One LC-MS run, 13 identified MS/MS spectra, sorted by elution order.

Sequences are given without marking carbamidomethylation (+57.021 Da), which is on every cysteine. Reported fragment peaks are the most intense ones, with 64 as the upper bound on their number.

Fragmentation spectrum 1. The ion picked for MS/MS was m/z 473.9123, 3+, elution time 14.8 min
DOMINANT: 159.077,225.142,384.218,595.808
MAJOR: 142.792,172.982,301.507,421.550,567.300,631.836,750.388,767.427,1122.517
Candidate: TGAGTGHAPGANRPR - 90%
Cleavages seen: 4 of 14; Precursor neutral mass: 1418.715 Da
Labelled peaks: {"y(7)": 767.43, "y(7)^2": 384.22, "y(11)^2": 567.30, "y(12)^2": 595.81, "b(2)": 159.08}

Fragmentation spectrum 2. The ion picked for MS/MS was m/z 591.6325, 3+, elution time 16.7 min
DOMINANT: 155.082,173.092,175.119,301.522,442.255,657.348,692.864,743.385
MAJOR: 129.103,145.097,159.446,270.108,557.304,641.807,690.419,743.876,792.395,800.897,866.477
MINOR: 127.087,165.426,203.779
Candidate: ATDTAEATEPETKPRR - 90%
Cleavages seen: 7 of 15; Precursor neutral mass: 1771.876 Da
Labelled peaks: {"y(1)": 175.12, "y(7)^2": 442.26, "y(9)^2": 557.30, "y(11)^2": 657.35, "y(12)^2": 692.86, "y(13)^2": 743.39, "y(14)^2": 800.90, "b(2)": 173.09, "y(7)-NH3": 866.48, "y(14)-NH3^2": 792.40, "b(2)-H2O": 155.08, "b(3)-H2O": 270.11, "a(2)": 145.10}

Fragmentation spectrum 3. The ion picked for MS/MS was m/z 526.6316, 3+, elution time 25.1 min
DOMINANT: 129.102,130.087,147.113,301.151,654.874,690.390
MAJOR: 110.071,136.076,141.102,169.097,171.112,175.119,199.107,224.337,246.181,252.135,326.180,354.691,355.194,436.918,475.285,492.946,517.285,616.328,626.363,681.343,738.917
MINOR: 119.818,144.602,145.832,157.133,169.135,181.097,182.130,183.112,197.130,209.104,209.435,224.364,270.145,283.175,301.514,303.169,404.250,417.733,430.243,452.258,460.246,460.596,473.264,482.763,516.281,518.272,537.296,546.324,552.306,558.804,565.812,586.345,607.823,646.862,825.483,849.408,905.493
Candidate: TPAHIRENLAAGTVK - 99%
Cleavages seen: 11 of 14; Precursor neutral mass: 1576.873 Da
Labelled peaks: {"y(1)": 147.11, "y(2)": 246.18, "y(4)": 404.25, "y(5)": 475.29, "y(6)": 546.32, "y(11)^2": 586.35, "y(12)^2": 654.87, "y(12)^3": 436.92, "y(13)^2": 690.39, "y(13)^3": 460.60, "y(14)^2": 738.92, "y(14)^3": 492.95, "b(2)": 199.11, "b(3)": 270.15, "b(8)^2": 460.25, "b(10)^2": 552.31, "b(12)^2": 616.33, "y(1)-H2O": 129.10, "y(1)-NH3": 130.09, "b(2)-H2O": 181.10, "b(3)-H2O": 252.14, "b(12)-NH3^2": 607.82, "a(2)": 171.11, "internal PA-CO": 141.10, "internal PA": 169.10, "internal AH": 209.10, "internal AAGT": 301.15, "immonium H": 110.07}

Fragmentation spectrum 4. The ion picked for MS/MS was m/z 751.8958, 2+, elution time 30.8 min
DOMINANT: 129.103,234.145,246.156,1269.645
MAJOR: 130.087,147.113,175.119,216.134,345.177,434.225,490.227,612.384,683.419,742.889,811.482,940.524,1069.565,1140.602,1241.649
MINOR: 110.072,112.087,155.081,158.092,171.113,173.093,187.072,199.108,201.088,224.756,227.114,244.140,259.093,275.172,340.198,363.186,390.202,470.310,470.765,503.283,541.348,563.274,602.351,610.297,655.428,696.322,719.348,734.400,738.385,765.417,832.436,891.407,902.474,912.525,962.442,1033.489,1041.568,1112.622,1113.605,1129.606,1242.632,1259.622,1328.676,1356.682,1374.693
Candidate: SRLLAAAQEEAESK - 99%
Cleavages seen: 11 of 13; Source protein: Peptide chain release factor 1 (prfA, A0ABY6ICG0); Residues: 278-291; Precursor neutral mass: 1501.777 Da
Labelled peaks: {"y(1)": 147.11, "y(2)": 234.15, "y(3)": 363.19, "y(4)": 434.23, "y(5)": 563.27, "y(8)": 891.41, "y(9)": 962.44, "y(10)": 1033.49, "b(2)": 244.14, "b(4)": 470.31, "b(5)": 541.35, "b(6)": 612.38, "b(7)": 683.42, "b(8)": 811.48, "b(9)": 940.52, "b(9)^2": 470.77, "b(10)": 1069.57, "b(11)": 1140.60, "b(12)": 1269.65, "b(13)": 1356.68, "y(1)-H2O": 129.10, "y(1)-NH3": 130.09, "y(2)-H2O": 216.13, "y(3)-H2O": 345.18, "y(12)-H2O": 1241.65, "y(12)-NH3": 1242.63, "b(2)-NH3": 227.11, "b(3)-NH3": 340.20, "a(7)": 655.43, "a(9)": 912.53, "a(10)": 1041.57, "a(13)": 1328.68, "parent-H2O^2": 742.89, "internal EA-CO": 173.09, "internal EA": 201.09, "internal EE": 259.09, "immonium R-NH3": 112.09}

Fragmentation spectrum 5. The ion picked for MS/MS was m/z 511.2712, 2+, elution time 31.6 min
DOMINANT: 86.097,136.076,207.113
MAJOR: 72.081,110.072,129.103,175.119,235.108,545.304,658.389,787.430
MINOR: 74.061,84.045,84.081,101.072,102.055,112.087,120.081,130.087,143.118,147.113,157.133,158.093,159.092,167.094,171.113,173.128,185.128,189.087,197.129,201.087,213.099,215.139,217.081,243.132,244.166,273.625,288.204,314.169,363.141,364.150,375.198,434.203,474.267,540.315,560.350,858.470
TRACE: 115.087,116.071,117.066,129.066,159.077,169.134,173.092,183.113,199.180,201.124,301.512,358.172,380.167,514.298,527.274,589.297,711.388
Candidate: YAELAVAER - 99%
Cleavages seen: 7 of 8; Precursor neutral mass: 1020.528 Da
Labelled peaks: {"y(1)": 175.12, "y(3)": 375.20, "y(4)": 474.27, "y(5)": 545.30, "y(6)": 658.39, "y(7)": 787.43, "y(8)": 858.47, "b(2)": 235.11, "b(3)": 364.15, "y(1)-NH3": 158.09, "y(3)-NH3": 358.17, "a(2)": 207.11, "internal AV-CO": 143.12, "internal LA-CO": 157.13, "internal AV": 171.11, "internal AE-CO": 173.09, "internal LA": 185.13, "internal AE": 201.09, "internal EL-CO": 215.14, "internal EL": 243.13, "internal AEL": 314.17, "immonium V": 72.08, "immonium E-H2O": 84.05, "immonium L/I": 86.10, "immonium E": 102.06, "immonium R-NH3": 112.09, "immonium Y": 136.08}

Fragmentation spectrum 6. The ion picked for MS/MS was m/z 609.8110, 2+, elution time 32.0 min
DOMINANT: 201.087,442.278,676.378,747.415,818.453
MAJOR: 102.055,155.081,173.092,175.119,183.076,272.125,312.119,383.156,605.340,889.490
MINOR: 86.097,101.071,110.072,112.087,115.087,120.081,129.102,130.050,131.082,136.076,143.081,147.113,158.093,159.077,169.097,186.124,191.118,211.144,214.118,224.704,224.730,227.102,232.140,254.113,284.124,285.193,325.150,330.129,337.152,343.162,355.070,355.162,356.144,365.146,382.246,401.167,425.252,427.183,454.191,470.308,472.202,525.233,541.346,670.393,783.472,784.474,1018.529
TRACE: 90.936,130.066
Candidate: EAEAAAAYPLGR - 99%
Cleavages seen: 9 of 11; Source protein: SDR family oxidoreductase (OGH68_05385, A0ABY6I1U5); Residues: 208-219; Precursor neutral mass: 1217.607 Da
Labelled peaks: {"y(1)": 175.12, "y(2)": 232.14, "y(4)": 442.28, "y(5)": 605.34, "y(6)": 676.38, "y(7)": 747.42, "y(8)": 818.45, "y(9)": 889.49, "y(10)": 1018.53, "b(2)": 201.09, "b(3)": 330.13, "b(4)": 401.17, "b(5)": 472.20, "y(1)-NH3": 158.09, "y(4)-NH3": 425.25, "b(2)-H2O": 183.08, "b(3)-H2O": 312.12, "b(4)-H2O": 383.16, "b(5)-H2O": 454.19, "b(6)-H2O": 525.23, "a(1)": 102.06, "a(2)": 173.09, "internal AA-CO": 115.09, "internal AA": 143.08, "internal PL": 211.14, "internal AAA": 214.12, "internal AEA-H2O": 254.11, "internal AEA": 272.13, "internal AEAA": 343.16, "immonium L/I": 86.10, "immonium R-NH3": 112.09, "immonium Y": 136.08}

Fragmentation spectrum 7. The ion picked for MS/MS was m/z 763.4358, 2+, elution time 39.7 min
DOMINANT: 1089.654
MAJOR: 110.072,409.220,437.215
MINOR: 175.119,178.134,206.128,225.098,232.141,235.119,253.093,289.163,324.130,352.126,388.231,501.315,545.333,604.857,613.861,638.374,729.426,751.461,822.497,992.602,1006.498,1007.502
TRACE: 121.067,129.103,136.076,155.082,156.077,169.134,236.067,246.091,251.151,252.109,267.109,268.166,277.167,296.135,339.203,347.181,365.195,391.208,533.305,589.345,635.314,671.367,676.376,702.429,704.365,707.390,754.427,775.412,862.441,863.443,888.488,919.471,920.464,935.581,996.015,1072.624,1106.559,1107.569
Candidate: LADHPGIALHLVGGR - 99%
Cleavages seen: 12 of 14; Source protein: Lactose phosphotransferase system repressor (OGH68_01955, A0ABY6I247); Residues: 130-144; Precursor neutral mass: 1524.857 Da
Labelled peaks: {"y(1)": 175.12, "y(2)": 232.14, "y(3)": 289.16, "y(4)": 388.23, "y(5)": 501.32, "y(6)": 638.37, "y(7)": 751.46, "y(8)": 822.50, "y(9)": 935.58, "y(10)": 992.60, "y(11)": 1089.65, "y(11)^2": 545.33, "y(12)^2": 613.86, "b(4)": 437.22, "b(8)": 775.41, "b(9)": 888.49, "b(14)^2": 676.38, "y(11)-NH3": 1072.62, "a(4)": 409.22, "parent-H2O^2": 754.43, "internal PG": 155.08, "internal DH-CO": 225.10, "internal HP": 235.12, "internal LH": 251.15, "internal DH": 253.09, "internal PGI": 268.17, "internal ADH": 324.13, "internal PGIA": 339.20, "internal PGIALH": 589.35, "immonium H": 110.07}

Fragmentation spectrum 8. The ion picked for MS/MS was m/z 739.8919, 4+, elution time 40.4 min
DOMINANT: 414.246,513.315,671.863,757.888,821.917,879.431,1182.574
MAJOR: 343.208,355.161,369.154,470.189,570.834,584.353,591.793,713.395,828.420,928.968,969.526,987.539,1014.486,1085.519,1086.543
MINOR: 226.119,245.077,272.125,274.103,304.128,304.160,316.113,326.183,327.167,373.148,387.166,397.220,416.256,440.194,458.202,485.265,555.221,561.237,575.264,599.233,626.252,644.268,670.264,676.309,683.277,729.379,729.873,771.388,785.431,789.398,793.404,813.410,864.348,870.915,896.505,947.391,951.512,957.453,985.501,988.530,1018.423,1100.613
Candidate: VVITKDETTIVDGAGDSDQVAGRVNQIR - 90%
Cleavages seen: 12 of 27; Precursor neutral mass: 2955.538 Da
Labelled peaks: {"y(3)": 416.26, "y(10)^2": 570.83, "y(12)^2": 671.86, "y(13)^2": 729.38, "y(14)^2": 757.89, "y(15)^2": 793.40, "y(16)^2": 821.92, "y(17)^2": 879.43, "y(18)^2": 928.97, "y(19)^2": 985.50, "b(7)": 785.43, "b(9)": 987.54, "b(10)": 1100.61, "b(22)^2": 1086.54, "y(8)-NH3": 896.51, "y(16)-NH3^2": 813.41, "y(17)-NH3^2": 870.92, "b(9)-H2O": 969.53, "b(9)-H2O^2": 485.27, "internal VDG": 272.13}

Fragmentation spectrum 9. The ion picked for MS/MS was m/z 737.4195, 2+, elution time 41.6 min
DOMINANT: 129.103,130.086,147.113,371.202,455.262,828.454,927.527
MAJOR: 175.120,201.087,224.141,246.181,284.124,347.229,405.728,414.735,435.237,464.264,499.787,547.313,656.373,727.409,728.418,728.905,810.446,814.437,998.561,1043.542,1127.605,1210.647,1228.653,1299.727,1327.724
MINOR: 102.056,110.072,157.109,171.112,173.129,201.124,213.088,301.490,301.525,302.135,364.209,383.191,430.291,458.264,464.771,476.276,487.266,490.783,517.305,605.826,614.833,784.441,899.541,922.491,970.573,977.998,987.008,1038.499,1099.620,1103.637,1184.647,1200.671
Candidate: RVDATLATVAETVK - 99%
Cleavages seen: 9 of 13; Precursor neutral mass: 1472.824 Da
Labelled peaks: {"y(1)": 147.11, "y(2)": 246.18, "y(3)": 347.23, "y(4)": 476.28, "y(5)": 547.31, "y(11)": 1103.64, "b(3)": 371.20, "b(6)": 656.37, "b(7)": 727.41, "b(7)^2": 364.21, "b(8)": 828.45, "b(8)^2": 414.74, "b(9)": 927.53, "b(9)^2": 464.26, "b(10)": 998.56, "b(10)^2": 499.79, "b(11)": 1127.61, "b(12)": 1228.65, "b(12)^2": 614.83, "b(13)": 1327.72, "y(1)-H2O": 129.10, "y(1)-NH3": 130.09, "y(4)-H2O": 458.26, "y(13)-H2O": 1299.73, "b(8)-H2O": 810.45, "b(8)-H2O^2": 405.73, "b(9)-H2O^2": 455.26, "b(10)-H2O^2": 490.78, "b(12)-H2O": 1210.65, "b(12)-H2O^2": 605.83, "a(10)": 970.57, "parent-H2O^2": 728.42, "parent-NH3^2": 728.91, "internal VA": 171.11, "internal TV-CO": 173.13, "internal AE": 201.09, "internal TV": 201.12, "internal AET-H2O": 284.12, "internal AET": 302.14, "immonium E": 102.06}

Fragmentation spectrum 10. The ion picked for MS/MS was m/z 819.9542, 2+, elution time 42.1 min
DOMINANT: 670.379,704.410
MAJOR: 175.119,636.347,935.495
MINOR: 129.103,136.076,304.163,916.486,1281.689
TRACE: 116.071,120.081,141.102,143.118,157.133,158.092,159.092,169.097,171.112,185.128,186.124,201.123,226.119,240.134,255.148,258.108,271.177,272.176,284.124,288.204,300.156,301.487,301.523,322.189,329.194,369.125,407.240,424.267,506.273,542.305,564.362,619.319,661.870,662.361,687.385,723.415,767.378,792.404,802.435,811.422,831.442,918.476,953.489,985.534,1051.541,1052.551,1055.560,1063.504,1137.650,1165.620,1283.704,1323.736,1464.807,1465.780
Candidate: LADPAVRPDPYGVLR - 90%
Cleavages seen: 6 of 14; Source protein: Putative cytochrome P450 (cyp0831, Q70AR7); Residues: 12-26; Precursor neutral mass: 1637.894 Da
Labelled peaks: {"y(1)": 175.12, "y(2)": 288.20, "y(6)": 704.41, "y(8)": 916.49, "y(12)^2": 670.38, "b(2)": 185.13, "b(3)": 300.16, "b(7)": 723.42, "b(9)": 935.50, "y(1)-NH3": 158.09, "y(2)-NH3": 271.18, "y(6)-NH3": 687.39, "y(9)-NH3": 1055.56, "y(12)-NH3^2": 661.87, "b(9)-NH3": 918.48, "a(2)": 157.13, "internal PA-CO": 141.10, "internal AV-CO": 143.12, "internal PA": 169.10, "internal AV": 171.11, "internal ADP": 284.12, "internal PAVR": 424.27, "internal PAVRPD": 636.35, "immonium Y": 136.08}

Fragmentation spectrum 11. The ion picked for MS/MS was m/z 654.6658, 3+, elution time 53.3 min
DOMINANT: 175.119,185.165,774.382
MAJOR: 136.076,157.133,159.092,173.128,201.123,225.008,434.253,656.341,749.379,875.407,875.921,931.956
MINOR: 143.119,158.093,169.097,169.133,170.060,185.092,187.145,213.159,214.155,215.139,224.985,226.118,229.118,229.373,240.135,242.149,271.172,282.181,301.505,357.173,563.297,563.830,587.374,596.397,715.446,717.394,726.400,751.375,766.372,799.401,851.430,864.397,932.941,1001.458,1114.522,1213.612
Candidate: VLSDVREAVEDWEKMR - 99%
Cleavages seen: 8 of 15; Source protein: NAD-glutamate dehydrogenase (OGH68_13615, A0ABY6I991); Residues: 197-212; Precursor neutral mass: 1960.976 Da
Labelled peaks: {"y(1)": 175.12, "y(3)": 434.25, "y(4)": 563.30, "y(5)": 749.38, "y(6)": 864.40, "y(12)^2": 774.38, "y(14)^2": 875.41, "y(15)^2": 931.96, "b(2)": 213.16, "b(11)": 1213.61, "y(1)-NH3": 158.09, "b(3)-H2O": 282.18, "a(2)": 185.17, "internal LS-CO": 173.13, "internal LS": 201.12, "internal VE": 229.12, "immonium W": 159.09}

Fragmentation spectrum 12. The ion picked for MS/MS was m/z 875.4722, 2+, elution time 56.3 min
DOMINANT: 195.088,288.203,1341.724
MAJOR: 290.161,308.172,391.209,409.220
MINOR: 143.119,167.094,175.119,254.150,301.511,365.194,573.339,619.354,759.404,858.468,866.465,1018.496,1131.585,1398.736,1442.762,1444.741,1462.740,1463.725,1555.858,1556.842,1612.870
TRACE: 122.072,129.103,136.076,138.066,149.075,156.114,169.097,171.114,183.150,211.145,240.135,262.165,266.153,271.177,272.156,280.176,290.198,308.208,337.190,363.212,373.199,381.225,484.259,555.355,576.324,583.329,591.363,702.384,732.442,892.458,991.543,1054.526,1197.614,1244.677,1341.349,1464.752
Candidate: HGLTPILCVGEGLDIR - 99%
Cleavages seen: 13 of 15; Precursor neutral mass: 1748.930 Da
Labelled peaks: {"y(1)": 175.12, "y(2)": 288.20, "y(5)": 573.34, "y(6)": 702.38, "y(7)": 759.40, "y(8)": 858.47, "y(9)": 1018.50, "y(10)": 1131.59, "y(11)": 1244.68, "y(12)": 1341.72, "y(13)": 1442.76, "y(14)": 1555.86, "y(15)": 1612.87, "b(2)": 195.09, "b(3)": 308.17, "b(4)": 409.22, "b(6)": 619.35, "b(7)": 732.44, "b(9)": 991.54, "b(14)": 1462.74, "y(2)-NH3": 271.18, "b(3)-H2O": 290.16, "b(4)-H2O": 391.21, "b(14)-H2O": 1444.74, "a(2)": 167.09, "a(3)": 280.18, "a(4)": 381.23, "a(6)": 591.36, "parent-H2O^2": 866.47, "internal GL-CO": 143.12, "internal GL": 171.11, "internal PI-CO": 183.15, "internal PI": 211.15, "internal PILC": 484.26, "internal PILCV": 583.33}

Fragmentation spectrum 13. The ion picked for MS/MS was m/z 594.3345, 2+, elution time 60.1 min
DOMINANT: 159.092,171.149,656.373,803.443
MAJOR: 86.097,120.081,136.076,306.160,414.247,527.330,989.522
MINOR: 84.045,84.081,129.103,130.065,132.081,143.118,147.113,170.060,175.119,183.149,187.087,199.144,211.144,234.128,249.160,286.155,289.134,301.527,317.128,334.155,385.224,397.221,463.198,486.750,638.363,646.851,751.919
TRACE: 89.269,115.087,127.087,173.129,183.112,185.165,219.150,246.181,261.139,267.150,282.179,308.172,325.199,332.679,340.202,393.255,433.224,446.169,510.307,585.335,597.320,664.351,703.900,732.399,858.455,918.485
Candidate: VVWFELPARA - 99%
Cleavages seen: 5 of 9; Precursor neutral mass: 1186.654 Da
Labelled peaks: {"y(4)": 414.25, "y(5)": 527.33, "y(6)": 656.37, "y(7)": 803.44, "y(8)": 989.52, "b(2)": 199.14, "b(3)": 385.22, "y(4)-NH3": 397.22, "y(5)-NH3": 510.31, "y(6)-H2O": 638.36, "y(8)-NH3^2": 486.75, "a(2)": 171.15, "internal LP-CO": 183.15, "internal LP": 211.14, "internal LPA": 282.18, "internal VW": 286.16, "internal WF-CO": 306.16, "internal PAR": 325.20, "internal WF": 334.16, "internal VWF": 433.22, "internal WFE": 463.20, "immonium E-H2O": 84.05, "immonium L/I": 86.10, "immonium F": 120.08, "immonium W": 159.09}

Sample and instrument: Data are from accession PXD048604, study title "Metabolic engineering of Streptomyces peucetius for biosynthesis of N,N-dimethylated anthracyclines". The sample was taken from Streptomyces peucetius subsp. caesius. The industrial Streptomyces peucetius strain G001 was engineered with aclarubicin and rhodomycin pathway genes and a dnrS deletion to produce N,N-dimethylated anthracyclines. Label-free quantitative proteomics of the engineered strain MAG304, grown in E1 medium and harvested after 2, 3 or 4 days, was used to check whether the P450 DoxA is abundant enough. Protease: trypsin. Instrument: Q Exactive HF (fragmentation by HCD).